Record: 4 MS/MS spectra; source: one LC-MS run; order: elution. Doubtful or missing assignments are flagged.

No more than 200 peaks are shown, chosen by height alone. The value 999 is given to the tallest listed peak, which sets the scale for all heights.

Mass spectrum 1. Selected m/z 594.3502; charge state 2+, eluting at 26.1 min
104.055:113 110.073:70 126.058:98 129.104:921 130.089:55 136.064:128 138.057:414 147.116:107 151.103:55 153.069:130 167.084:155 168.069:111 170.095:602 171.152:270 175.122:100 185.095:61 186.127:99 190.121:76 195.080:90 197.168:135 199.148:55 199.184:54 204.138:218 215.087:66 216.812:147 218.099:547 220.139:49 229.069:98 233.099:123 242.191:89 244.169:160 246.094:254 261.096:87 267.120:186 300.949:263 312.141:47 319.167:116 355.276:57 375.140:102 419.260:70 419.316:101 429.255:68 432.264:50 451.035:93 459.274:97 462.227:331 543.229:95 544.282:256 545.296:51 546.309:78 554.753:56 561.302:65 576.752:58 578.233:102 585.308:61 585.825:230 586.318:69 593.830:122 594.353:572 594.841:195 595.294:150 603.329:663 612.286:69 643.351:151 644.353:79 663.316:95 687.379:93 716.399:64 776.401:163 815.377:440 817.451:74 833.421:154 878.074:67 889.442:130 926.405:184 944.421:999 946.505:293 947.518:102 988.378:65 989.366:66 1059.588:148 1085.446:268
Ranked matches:
1) KIISNNNSIGK (prob. 0.80)
Interpreted peaks: 129.104 (y1-H2O+) | 594.353 (prec++) | 946.505 (y9+) | 204.138 (y2+) | 833.421 (y8+) | 1059.588 (y10+) | 147.116 (y1+) | 186.127 (y2-H2O+) | 242.191 (b2+) | 355.276 (b3+) | 130.089 (y1-NH3+)

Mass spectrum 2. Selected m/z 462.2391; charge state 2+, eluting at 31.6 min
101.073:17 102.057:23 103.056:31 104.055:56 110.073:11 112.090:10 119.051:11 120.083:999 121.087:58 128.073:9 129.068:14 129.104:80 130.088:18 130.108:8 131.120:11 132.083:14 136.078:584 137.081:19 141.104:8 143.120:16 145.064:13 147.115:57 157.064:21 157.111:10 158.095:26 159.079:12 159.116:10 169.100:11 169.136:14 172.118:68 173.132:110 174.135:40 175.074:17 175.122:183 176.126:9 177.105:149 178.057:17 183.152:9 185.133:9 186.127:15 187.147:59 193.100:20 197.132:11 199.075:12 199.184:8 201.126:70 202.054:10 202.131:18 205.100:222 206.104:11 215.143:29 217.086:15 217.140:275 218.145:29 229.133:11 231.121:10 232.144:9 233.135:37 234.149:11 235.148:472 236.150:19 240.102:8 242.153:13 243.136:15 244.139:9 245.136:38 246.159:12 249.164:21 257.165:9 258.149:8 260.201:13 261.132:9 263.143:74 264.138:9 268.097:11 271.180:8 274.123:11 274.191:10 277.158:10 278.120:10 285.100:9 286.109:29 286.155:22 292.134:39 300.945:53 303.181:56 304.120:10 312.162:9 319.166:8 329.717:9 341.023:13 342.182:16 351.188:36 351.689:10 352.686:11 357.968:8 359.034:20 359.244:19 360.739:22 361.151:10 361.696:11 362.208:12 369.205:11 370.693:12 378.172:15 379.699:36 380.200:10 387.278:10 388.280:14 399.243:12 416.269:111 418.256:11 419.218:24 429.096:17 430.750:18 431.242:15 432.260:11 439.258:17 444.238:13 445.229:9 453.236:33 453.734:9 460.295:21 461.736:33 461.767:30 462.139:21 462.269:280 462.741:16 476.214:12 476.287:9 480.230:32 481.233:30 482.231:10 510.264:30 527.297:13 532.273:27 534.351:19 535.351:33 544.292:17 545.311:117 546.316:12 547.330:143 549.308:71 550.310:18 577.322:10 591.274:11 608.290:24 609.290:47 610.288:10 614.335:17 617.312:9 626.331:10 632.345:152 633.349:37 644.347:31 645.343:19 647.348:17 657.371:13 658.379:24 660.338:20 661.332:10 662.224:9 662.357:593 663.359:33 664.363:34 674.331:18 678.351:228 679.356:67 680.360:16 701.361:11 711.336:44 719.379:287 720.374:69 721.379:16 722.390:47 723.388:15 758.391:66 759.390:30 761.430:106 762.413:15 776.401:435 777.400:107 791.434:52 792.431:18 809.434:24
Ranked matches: none found

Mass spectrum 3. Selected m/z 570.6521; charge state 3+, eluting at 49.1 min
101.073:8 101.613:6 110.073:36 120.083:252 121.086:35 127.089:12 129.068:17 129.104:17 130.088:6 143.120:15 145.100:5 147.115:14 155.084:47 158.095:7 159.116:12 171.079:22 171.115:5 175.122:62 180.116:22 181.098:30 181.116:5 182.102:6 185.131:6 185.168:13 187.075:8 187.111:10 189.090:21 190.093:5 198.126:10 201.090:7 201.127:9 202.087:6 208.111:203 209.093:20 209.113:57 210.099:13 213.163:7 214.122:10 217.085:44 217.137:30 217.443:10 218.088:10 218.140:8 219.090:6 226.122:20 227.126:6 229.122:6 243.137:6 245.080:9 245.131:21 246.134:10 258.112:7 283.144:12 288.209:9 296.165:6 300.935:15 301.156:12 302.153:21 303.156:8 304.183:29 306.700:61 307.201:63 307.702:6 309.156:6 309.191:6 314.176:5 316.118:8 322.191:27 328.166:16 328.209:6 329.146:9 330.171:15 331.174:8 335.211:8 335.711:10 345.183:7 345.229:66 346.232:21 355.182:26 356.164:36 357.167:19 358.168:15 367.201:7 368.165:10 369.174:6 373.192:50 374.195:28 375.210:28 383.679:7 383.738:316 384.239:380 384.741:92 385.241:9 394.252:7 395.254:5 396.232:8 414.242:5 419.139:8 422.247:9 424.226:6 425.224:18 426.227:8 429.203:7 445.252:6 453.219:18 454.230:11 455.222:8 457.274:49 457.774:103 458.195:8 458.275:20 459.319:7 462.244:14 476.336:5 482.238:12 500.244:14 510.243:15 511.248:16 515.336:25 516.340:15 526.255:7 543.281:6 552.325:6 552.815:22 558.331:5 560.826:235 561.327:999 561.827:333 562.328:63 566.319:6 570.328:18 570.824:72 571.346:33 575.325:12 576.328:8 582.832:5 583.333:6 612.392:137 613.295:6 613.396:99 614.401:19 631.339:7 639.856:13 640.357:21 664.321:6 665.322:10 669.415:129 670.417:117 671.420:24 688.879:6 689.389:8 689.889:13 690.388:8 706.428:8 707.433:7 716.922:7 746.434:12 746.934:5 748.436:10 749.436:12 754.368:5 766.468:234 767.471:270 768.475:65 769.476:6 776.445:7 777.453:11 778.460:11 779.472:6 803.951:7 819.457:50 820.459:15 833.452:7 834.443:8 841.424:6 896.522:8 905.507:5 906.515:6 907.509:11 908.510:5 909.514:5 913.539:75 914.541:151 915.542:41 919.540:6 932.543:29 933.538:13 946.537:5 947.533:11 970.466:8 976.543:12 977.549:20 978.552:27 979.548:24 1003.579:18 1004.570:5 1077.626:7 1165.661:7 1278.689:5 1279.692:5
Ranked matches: not identified

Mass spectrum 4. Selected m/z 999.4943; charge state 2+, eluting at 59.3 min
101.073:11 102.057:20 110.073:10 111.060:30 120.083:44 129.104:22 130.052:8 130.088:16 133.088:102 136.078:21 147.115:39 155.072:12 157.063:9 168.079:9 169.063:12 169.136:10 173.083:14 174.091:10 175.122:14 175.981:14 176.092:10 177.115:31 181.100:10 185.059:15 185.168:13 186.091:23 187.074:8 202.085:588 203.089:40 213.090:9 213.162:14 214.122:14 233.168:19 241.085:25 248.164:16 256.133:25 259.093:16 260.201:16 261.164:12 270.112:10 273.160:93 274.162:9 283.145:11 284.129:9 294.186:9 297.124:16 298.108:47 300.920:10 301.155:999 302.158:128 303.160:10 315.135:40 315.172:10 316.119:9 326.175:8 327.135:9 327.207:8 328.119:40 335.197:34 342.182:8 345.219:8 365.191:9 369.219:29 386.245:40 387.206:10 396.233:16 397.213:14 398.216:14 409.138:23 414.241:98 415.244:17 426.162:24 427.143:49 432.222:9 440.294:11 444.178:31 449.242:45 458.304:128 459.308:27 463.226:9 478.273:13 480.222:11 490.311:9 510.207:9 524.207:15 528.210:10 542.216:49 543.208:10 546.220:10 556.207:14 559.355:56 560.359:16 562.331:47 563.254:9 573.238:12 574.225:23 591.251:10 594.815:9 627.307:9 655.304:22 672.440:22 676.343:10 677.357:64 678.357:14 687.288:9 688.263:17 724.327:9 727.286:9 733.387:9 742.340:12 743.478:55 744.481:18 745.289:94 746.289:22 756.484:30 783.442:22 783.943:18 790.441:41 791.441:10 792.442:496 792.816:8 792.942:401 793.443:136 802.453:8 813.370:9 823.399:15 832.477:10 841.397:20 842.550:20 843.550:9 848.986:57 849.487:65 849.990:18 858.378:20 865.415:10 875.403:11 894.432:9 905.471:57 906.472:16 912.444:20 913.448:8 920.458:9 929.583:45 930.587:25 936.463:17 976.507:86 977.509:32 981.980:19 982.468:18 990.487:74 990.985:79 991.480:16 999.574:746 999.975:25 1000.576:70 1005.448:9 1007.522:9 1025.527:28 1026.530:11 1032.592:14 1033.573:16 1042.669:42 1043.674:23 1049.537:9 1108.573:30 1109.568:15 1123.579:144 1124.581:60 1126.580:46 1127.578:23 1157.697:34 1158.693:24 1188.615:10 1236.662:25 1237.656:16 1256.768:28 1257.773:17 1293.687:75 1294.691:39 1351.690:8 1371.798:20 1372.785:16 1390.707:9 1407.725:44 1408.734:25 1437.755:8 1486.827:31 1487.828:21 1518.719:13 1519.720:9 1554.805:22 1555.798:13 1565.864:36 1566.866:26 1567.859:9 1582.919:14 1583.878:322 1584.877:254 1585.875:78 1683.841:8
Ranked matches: no confident match

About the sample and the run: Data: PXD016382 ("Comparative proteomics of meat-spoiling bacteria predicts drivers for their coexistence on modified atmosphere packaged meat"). Recorded for this sample: material: bacterial cells; medium: meat simulation medium; time: exponential growth phase. Proteins were cut into peptides with trypsin. Mass spectrometer: Q Exactive HF-X. Fragmentation method: HCD.